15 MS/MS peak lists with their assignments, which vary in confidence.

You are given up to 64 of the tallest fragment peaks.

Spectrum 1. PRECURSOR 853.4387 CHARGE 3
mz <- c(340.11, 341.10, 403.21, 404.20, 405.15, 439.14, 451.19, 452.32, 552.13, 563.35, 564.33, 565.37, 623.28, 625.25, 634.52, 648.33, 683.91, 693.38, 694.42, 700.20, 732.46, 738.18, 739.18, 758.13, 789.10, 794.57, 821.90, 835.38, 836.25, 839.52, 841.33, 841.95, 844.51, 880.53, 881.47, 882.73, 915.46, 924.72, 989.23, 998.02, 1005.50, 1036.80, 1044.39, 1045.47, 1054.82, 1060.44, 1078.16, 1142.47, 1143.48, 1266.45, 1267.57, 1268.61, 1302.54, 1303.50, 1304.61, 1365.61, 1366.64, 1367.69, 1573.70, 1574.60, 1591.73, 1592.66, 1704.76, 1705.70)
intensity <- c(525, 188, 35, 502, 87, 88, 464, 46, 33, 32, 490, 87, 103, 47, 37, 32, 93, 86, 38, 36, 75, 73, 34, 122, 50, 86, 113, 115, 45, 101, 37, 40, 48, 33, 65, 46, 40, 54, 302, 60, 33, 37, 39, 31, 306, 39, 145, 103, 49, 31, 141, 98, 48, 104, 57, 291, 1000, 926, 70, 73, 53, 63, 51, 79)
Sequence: [+304.2071]-VPFC[+47.9847]PM[+15.9949]VGSEVYSTEIK[+304.2071]
Probability correct: 0.35
Runners-up: n/a
Precursor neutral mass: 2557.294 Da
Peak annotations: 451.19 (y1); 564.33 (y2); 693.38 (y3); 794.57 (y4); 881.47 (y5); 1044.39 (y6); 880.53 (y13 2+); 1078.16 (y16 2+); 404.20 (b1); 648.33 (b3); 1142.47 (b7); 839.52 (b12 2+); 998.02 (b15 2+); 1054.82 (b16 2+); 989.23 (b15-H2O 2+); 758.13 (b11 2+ or y11 2+); 405.15 (b1 isotope); 452.32 (y1 isotope); 565.37 (y2 isotope); 694.42 (y3 isotope)

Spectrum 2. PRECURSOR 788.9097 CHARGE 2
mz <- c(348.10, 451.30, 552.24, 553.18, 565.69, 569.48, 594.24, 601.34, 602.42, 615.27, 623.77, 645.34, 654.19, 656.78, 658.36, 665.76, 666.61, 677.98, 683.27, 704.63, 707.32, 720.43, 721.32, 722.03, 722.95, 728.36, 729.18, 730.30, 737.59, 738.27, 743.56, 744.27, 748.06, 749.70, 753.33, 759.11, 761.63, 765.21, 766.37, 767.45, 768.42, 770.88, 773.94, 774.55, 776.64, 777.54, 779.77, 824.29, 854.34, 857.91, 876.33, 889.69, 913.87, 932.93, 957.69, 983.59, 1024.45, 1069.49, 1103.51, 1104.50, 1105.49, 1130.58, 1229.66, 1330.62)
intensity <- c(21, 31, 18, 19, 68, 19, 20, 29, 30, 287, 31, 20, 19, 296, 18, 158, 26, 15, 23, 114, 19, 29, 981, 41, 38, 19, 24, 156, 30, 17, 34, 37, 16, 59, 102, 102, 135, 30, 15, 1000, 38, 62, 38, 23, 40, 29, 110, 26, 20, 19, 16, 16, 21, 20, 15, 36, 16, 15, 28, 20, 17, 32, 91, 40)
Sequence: [TMTpro]-TFTVTEM[Oxidation]VTEV
Probability correct: 0.90
Runners-up: n/a
Elemental formula: C63[13C]7H114N12[15N]2O24S | Monoisotopic mass: 1575.8027 Da | Precursor neutral mass: 1575.805 Da | Residues the ladder does not order: T1-V4, T5-E6, E10-V11
Peak annotations: 348.10 (y3); 824.29 (y7); 753.33 (b4); 983.59 (b6); 1130.58 (b7); 1229.66 (b8); 1330.62 (b9); 779.77 (p-H2O 2+)

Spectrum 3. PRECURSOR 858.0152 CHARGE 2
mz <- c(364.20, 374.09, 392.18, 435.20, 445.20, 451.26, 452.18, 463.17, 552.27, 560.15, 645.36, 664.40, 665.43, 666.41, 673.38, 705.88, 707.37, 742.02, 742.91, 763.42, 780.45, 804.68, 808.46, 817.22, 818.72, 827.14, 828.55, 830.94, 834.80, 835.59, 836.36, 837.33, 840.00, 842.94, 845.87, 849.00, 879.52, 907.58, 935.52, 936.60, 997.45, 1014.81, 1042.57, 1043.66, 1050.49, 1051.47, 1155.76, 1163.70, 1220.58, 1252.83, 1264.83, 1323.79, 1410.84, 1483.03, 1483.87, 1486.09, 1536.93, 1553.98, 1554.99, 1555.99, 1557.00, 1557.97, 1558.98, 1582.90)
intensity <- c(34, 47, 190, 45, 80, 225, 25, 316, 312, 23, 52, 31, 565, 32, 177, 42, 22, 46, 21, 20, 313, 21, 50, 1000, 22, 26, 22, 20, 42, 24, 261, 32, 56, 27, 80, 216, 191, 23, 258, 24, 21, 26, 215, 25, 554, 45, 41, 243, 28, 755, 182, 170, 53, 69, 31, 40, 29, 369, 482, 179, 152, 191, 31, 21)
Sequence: [TMTpro]-SAPLYVDITK[TMTpro]
Probability correct: 0.99
Runners-up: n/a
Elemental formula: C67[13C]14H133N13[15N]4O22 | Monoisotopic mass: 1714.0162 Da | Precursor neutral mass: 1714.016 Da | Residues the ladder does not order: none
Peak annotations: 451.26 (y1); 552.27 (y2); 665.43 (y3); 780.45 (y4); 879.52 (y5); 1042.57 (y6); 1155.76 (y7); 1252.83 (y8); 1323.79 (y9); 392.18 (b1); 463.17 (b2); 673.38 (b4); 836.36 (b5); 935.52 (b6); 1050.49 (b7); 1163.70 (b8); 1264.83 (b9); 763.42 (y4-NH3); 445.20 (b2-H2O); 364.20 (a1); 435.20 (a2); 645.36 (a4); 808.46 (a5); 907.58 (a6); 849.00 (p-H2O 2+); 452.18 (y1 isotope); 666.41 (y3 isotope); 837.33 (b5 isotope); 936.60 (b6 isotope); 1043.66 (y6 isotope); 1051.47 (b7 isotope)

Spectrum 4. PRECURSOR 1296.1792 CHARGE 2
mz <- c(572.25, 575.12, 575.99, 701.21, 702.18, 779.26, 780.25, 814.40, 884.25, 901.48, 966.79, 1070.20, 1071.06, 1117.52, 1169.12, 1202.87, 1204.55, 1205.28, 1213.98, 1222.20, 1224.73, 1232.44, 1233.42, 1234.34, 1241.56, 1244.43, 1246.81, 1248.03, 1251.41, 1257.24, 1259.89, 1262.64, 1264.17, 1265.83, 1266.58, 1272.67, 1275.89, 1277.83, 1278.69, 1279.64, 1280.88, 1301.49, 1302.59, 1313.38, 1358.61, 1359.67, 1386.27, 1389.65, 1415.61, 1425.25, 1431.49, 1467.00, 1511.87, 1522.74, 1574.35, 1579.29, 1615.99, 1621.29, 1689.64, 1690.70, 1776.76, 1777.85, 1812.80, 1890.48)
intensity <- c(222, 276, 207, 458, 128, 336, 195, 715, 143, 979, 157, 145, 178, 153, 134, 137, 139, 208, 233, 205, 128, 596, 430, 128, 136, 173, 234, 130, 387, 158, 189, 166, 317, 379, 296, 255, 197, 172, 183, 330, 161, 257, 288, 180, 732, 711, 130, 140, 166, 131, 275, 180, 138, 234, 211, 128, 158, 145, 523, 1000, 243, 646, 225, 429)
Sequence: [TMTpro]-GPLELSPAYGPPGSALGFPESSR picked at isotope +1
Probability correct: 0.90
Runners-up: n/a
Elemental formula: C111[13C]7H181N27[15N]2O36 | Monoisotopic mass: 2589.3400 Da | Precursor neutral mass: 2590.344 Da (M+1 peak) | Residues the ladder does not order: G1-L3, P7-Y9, P11-L16, G17-F18, P19-R23
Peak annotations: 575.12 (y5); 779.26 (y7); 1301.49 (y13); 1358.61 (y14); 1689.64 (y17); 1776.76 (y18); 572.25 (b3); 701.21 (b4); 814.40 (b5); 901.48 (b6); 1232.44 (b9); 1522.74 (b13-H2O); 1204.55 (y12 or a9); 702.18 (b4 isotope); 780.25 (y7 isotope); 1233.42 (b9 isotope); 1359.67 (y14 isotope)

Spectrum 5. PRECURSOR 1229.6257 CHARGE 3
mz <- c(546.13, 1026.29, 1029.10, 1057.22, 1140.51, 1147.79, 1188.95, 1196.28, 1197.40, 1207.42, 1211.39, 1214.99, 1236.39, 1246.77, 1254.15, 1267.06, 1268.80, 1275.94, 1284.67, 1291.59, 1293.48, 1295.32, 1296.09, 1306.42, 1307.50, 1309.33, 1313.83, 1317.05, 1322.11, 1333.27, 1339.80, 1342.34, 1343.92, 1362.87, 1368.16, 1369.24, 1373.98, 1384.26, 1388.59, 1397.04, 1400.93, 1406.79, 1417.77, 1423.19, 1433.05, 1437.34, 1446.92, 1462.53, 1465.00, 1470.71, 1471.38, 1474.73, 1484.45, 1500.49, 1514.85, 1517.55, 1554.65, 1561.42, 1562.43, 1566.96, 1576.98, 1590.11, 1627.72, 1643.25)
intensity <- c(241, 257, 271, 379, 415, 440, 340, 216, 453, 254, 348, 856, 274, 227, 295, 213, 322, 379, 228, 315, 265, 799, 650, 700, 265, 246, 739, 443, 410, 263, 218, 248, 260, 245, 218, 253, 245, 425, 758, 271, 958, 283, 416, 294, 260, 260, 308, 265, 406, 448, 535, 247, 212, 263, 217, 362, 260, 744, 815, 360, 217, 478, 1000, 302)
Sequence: [TMTpro]-VQTTPDYSPQEAFTN[Deamidated]AITDLISELSLLEER picked at isotope +1
Probability correct: 0.30
Runners-up: [TMTpro]-VQ[Deamidated]TTPDYSPQEAFTNAITDLISELSLLEER picked at isotope +1 (prob. 0.10); [TMTpro]-VQTTPDYSPQ[Deamidated]EAFTNAITDLISELSLLEER picked at isotope +1 (prob. 0.05)
Precursor neutral mass: 3685.855 Da (M+1 peak)
Peak annotations for the first candidate: 546.13 (y4); 1197.40 (y21 2+); 1293.48 (b9); 1306.42 (b21 2+); 1470.71 (b24 2+); 1627.72 (b27 2+); 1284.67 (y11-NH3)

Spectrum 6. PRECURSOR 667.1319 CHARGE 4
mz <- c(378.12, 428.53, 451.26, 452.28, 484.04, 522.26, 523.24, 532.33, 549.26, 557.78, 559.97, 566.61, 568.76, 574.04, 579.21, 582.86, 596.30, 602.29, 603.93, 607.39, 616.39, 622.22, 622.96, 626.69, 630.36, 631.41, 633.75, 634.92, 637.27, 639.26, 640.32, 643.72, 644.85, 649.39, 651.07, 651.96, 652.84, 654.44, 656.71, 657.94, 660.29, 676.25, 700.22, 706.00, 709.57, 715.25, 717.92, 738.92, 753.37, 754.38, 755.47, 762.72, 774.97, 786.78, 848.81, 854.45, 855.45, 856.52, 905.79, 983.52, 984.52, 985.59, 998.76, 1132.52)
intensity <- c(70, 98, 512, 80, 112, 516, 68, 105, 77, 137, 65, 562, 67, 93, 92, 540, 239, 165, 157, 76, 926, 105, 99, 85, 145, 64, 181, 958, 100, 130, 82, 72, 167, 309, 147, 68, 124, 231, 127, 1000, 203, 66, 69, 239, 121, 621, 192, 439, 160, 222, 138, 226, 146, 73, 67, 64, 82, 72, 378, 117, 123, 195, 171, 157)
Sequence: [TMTpro]-LVHTNEVTVLLGDNWFAK[TMTpro] picked at isotope +1
Probability correct: 0.99
Runners-up: n/a
Elemental formula: C111[13C]14H196N26[15N]4O33 | Monoisotopic mass: 2663.4932 Da | Precursor neutral mass: 2664.498 Da (M+1 peak) | Residues the ladder does not order: L1-H3, T4-V7, T8-V9, G12-D13
Peak annotations: 451.26 (y1); 522.26 (y2); 855.45 (y4); 428.53 (y4 2+); 654.44 (b3); 549.26 (b7 2+); 649.39 (b9 2+); 706.00 (b10 2+); 762.72 (b11 2+); 848.81 (b13 2+); 905.79 (b14 2+); 998.76 (b15 2+); 452.28 (y1 isotope); 523.24 (y2 isotope)

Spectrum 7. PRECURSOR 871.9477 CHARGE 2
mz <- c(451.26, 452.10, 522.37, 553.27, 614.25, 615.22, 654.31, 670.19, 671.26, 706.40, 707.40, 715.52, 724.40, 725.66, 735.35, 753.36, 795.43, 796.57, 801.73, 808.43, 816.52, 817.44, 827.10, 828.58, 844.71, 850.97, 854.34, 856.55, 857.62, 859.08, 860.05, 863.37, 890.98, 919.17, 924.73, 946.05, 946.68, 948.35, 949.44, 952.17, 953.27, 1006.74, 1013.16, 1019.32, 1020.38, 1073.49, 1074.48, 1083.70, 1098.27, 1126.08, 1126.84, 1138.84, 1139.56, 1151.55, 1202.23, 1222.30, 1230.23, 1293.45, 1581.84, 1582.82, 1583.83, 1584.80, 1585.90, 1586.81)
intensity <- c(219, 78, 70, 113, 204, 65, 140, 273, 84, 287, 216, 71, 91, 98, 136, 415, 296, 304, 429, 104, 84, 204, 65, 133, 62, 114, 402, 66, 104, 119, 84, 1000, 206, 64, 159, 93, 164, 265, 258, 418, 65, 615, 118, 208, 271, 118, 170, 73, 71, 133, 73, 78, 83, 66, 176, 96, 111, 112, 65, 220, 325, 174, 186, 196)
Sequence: [TMTpro]-SYDYDAW[Oxidation]AK[TMTpro]
Probability correct: 0.90
Runners-up: n/a
Elemental formula: C68[13C]14H117N13[15N]4O24 | Monoisotopic mass: 1741.8808 Da | Precursor neutral mass: 1741.881 Da | Residues the ladder does not order: S1-D3, Y4-D5
Peak annotations: 451.26 (y1); 522.37 (y2); 724.40 (y3); 795.43 (y4); 1073.49 (y6); 670.19 (b3); 948.35 (b5); 1019.32 (b6); 706.40 (y3-H2O); 863.37 (p-H2O 2+); 452.10 (y1 isotope); 671.26 (b3 isotope)

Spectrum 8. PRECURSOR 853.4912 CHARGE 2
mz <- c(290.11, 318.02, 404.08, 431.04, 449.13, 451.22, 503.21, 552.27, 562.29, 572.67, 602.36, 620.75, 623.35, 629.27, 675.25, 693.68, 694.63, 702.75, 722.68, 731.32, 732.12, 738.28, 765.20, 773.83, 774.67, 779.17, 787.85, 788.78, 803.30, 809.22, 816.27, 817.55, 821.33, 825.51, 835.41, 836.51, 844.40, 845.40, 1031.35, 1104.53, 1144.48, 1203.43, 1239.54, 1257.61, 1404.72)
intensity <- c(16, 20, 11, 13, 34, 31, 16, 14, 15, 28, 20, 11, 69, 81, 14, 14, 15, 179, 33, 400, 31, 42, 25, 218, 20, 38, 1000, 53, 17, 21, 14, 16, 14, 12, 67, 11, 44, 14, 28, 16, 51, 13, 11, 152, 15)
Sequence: [TMTpro]-VVVENGELIM[Oxidation]GIL
Probability correct: 0.99
Runners-up: n/a
Elemental formula: C70[13C]7H133N15[15N]2O23S | Monoisotopic mass: 1704.9656 Da | Precursor neutral mass: 1704.968 Da | Residues the ladder does not order: V1-V2, N5-E7, M10-L13
Peak annotations: 449.13 (y4); 503.21 (b2); 602.36 (b3); 731.32 (b4); 1031.35 (b7); 1144.48 (b8); 1257.61 (b9); 844.40 (p-H2O 2+); 732.12 (b4 isotope)

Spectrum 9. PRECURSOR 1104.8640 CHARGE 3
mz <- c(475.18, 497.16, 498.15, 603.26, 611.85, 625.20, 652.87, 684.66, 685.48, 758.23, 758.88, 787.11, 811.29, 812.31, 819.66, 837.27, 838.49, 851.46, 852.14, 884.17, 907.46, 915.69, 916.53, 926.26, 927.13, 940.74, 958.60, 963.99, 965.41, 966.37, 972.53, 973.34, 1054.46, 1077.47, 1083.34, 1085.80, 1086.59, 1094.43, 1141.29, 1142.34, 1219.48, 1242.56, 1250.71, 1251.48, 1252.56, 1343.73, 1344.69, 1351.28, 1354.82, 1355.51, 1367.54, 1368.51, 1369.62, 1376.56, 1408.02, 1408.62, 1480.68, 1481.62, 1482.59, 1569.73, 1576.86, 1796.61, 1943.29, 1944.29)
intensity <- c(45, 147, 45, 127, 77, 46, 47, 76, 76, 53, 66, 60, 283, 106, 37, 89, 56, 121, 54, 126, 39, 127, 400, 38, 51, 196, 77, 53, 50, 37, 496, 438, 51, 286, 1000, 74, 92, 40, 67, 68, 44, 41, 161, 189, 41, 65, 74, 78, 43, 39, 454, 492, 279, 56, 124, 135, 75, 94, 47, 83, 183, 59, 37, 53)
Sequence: [TMTpro]-AVQPHQQQM[Oxidation]FGEELPESQDGEQPGPAR picked at isotope +2
Probability correct: 0.95
Runners-up: n/a
Elemental formula: C134[13C]7H217N39[15N]2O49S | Monoisotopic mass: 3309.5645 Da | Precursor neutral mass: 3311.570 Da (M+2 peak) | Residues the ladder does not order: A1-V2, P4-H5, Q7-M9, G11-E12, P15-E16, G20-E21, P23-R27
Peak annotations: 497.16 (y5); 625.20 (y6); 811.29 (y8); 926.26 (y9); 1054.46 (y10); 1141.29 (y11); 1367.54 (y13); 1480.68 (y14); 475.18 (b2); 603.26 (b3); 837.27 (b5); 965.41 (b6); 1368.51 (b9); 758.23 (b10 2+); 851.46 (b12 2+); 915.69 (b13 2+); 972.53 (b14 2+); 1250.71 (b19 2+); 1343.73 (b21 2+); 1408.02 (b22 2+); 498.15 (y5 isotope); 812.31 (y8 isotope); 966.37 (b6 isotope); 1369.62 (b9 isotope)

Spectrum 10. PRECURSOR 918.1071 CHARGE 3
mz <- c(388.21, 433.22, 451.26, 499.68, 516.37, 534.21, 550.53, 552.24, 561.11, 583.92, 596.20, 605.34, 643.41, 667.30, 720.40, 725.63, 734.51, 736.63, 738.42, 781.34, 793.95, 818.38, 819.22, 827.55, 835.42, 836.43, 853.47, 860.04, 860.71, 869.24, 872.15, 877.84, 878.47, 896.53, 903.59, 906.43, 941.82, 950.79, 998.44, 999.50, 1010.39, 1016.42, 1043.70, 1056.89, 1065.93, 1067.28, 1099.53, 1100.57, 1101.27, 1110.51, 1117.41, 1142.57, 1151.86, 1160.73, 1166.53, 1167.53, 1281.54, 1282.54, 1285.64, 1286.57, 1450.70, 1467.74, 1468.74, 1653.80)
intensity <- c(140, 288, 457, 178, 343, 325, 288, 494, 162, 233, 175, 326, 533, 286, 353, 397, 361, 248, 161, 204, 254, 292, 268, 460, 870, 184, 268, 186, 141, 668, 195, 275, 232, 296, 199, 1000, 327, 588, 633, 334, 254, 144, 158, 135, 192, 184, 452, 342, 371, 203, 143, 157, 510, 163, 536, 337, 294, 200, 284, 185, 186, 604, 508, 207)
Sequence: unknown
Precursor neutral mass: 2751.299 Da

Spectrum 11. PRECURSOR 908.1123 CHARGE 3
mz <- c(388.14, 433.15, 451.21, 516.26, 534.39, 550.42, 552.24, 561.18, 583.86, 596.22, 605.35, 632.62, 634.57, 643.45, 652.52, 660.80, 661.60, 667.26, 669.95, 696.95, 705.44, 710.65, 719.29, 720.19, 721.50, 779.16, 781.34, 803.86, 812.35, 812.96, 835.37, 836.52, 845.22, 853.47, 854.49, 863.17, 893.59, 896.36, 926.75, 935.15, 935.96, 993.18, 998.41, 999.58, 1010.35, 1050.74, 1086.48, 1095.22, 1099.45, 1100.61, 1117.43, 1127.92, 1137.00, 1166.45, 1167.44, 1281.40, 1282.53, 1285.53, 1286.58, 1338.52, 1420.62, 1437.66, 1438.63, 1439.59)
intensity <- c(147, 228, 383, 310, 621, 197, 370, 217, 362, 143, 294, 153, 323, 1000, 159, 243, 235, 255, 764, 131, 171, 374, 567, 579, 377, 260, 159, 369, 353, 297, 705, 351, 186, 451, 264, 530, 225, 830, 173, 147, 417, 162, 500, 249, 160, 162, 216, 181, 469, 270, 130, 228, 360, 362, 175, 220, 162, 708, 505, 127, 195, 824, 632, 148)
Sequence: none found
Precursor neutral mass: 2721.315 Da

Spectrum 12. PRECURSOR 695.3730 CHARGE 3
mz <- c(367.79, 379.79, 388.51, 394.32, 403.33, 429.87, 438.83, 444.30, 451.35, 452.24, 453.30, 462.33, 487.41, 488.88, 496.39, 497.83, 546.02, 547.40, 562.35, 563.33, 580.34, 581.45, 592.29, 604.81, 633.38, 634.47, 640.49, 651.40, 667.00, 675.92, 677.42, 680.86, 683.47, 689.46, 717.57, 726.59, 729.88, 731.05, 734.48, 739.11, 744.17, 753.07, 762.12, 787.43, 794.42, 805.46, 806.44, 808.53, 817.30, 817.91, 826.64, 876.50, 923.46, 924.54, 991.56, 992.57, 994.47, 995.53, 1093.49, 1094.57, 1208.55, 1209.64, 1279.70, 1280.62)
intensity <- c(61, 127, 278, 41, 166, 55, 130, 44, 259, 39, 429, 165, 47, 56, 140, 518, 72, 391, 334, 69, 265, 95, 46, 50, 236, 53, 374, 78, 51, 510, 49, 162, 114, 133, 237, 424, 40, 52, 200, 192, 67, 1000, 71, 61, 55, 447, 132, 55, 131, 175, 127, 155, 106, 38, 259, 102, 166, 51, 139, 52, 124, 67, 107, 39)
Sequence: unidentified
Precursor neutral mass: 2083.097 Da

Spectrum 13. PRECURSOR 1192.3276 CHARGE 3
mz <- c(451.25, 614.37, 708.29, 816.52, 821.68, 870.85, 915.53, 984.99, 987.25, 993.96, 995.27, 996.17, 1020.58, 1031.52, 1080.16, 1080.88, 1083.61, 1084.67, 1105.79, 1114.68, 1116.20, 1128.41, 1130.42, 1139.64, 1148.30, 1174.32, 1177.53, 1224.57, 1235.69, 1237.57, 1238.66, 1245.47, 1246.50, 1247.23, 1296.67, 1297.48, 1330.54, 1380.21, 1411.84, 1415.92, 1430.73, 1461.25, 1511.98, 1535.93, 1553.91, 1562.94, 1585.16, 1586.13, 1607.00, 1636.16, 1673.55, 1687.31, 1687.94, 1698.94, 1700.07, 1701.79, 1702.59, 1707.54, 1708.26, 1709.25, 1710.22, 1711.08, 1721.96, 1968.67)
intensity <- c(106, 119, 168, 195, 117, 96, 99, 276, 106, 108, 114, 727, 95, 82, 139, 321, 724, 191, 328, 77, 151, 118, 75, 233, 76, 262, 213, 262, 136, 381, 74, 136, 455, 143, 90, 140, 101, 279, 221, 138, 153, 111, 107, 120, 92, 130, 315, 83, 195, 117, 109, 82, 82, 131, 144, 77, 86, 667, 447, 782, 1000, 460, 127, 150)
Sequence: [TMTpro]-TFTVTEK[TMTpro]PEVIDASELTPAVTTYK[TMTpro] and a sodium ion in place of a proton (+21.982 Da), position not fixed by the fragments
Probability correct: 0.90
Runners-up: n/a
Precursor neutral mass: 3573.961 Da
Peak annotations: 451.25 (y1); 614.37 (y2); 816.52 (y4); 915.53 (y5); 1083.61 (y7); 1535.93 (y11); 1607.00 (y12); 1721.96 (y13); 1080.88 (y17 2+); 1296.67 (y18 2+); 1411.84 (y20 2+); 1461.25 (y21 2+); 1511.98 (y22 2+); 1585.16 (y23 2+); 1415.92 (b7); 821.68 (b9 2+); 984.99 (b12 2+); 1020.58 (b13 2+); 1139.64 (b15 2+); 1246.50 (b17 2+); 1380.21 (b20 2+); 1562.94 (b23 2+); 1130.42 (b15-H2O 2+); 1237.57 (b17-H2O 2+); 1553.91 (b23-H2O 2+); 1430.73 (b21 2+ or y10-H2O); 1084.67 (y7 isotope)

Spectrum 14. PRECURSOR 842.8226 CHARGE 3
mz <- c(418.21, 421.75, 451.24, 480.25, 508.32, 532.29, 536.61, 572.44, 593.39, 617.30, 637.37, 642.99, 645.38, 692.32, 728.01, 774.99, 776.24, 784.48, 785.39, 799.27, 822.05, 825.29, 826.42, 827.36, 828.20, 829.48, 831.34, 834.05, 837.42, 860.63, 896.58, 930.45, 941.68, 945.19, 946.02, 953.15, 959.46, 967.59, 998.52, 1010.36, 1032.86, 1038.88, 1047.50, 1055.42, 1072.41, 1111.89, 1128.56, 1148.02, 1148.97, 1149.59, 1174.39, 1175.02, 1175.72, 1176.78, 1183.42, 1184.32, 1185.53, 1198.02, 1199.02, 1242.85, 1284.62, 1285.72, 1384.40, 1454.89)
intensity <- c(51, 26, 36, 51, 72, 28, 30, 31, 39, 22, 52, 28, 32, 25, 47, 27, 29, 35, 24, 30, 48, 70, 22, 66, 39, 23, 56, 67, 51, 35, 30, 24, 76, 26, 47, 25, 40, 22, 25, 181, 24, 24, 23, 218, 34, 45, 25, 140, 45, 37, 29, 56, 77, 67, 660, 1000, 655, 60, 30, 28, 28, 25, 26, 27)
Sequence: [TMTpro]-INISQVIAVVGQQNVEGK[TMTpro], carrying a sodium ion in place of a proton (+21.982 Da) at an undetermined site
Probability correct: 0.90
Runners-up: n/a
Precursor neutral mass: 2525.446 Da
Peak annotations: 451.24 (y1); 508.32 (y2); 1128.56 (y7); 1284.62 (y9); 642.99 (y9 2+); 692.32 (y10 2+); 728.01 (y11 2+); 784.48 (y12 2+); 834.05 (y13 2+); 1055.42 (y17 2+); 418.21 (b1); 532.29 (b2); 645.38 (b3); 860.63 (b5); 959.46 (b6); 1242.85 (b9); 1010.36 (b16 2+); 617.30 (a3); 1285.72 (y9 isotope)

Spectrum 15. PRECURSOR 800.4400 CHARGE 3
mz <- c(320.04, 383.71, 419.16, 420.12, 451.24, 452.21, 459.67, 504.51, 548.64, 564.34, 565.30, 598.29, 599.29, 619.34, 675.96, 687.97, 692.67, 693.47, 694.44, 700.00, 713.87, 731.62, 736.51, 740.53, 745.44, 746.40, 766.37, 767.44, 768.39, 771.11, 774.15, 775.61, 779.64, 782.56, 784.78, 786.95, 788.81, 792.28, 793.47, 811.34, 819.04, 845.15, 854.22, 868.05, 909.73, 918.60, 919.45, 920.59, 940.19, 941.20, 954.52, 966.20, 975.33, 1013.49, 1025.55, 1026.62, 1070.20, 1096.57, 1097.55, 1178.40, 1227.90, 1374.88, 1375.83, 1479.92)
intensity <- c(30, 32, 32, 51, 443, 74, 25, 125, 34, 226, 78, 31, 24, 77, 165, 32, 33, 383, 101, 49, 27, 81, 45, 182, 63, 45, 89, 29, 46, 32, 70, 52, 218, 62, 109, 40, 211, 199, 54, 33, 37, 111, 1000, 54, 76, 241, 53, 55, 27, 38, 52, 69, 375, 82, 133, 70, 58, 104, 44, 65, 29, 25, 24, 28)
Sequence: [TMTpro]-SQVFSTAAD[Dehydrated]GQTQVEIK[TMTpro]
Probability correct: 0.60
Runners-up: [TMTpro]-SQVFSTAADGQT[Dehydrated]QVEIK[TMTpro] (prob. 0.25)
The doubt is over which residue is modified.
Precursor neutral mass: 2398.298 Da
Peak annotations for the first candidate: 451.24 (y1); 564.34 (y2); 693.47 (y3); 792.28 (y4); 920.59 (y5); 687.97 (y10 2+); 619.34 (b3); 766.37 (b4); 954.52 (b6); 1025.55 (b7); 1096.57 (b8); 740.53 (b12 2+); 854.22 (b14 2+); 918.60 (b15 2+); 975.33 (b16 2+); 731.62 (b12-H2O 2+); 845.15 (b14-H2O 2+); 452.21 (y1 isotope); 565.30 (y2 isotope); 694.44 (y3 isotope); 767.44 (b4 isotope); 793.47 (y4 isotope); 1026.62 (b7 isotope); 1097.55 (b8 isotope)

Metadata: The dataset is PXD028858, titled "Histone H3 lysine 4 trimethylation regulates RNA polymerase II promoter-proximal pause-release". Source species: Mus musculus. Cell lysates immunoprecipitated with anti-RNAPII (8WG16) or IgG, on-bead trypsin/LysC digestion, TMTpro labelling, pooled, high-pH reversed-phase fractionation into 4 fractions plus unfractionated; nanoAcquity LC on Orbitrap Fusion Lumos. Proteins were cut into peptides with trypsin. Data were collected with CID fragmentation on Orbitrap Fusion Lumos. Fragments were measured at unit resolution, so match them within 0.5 m/z.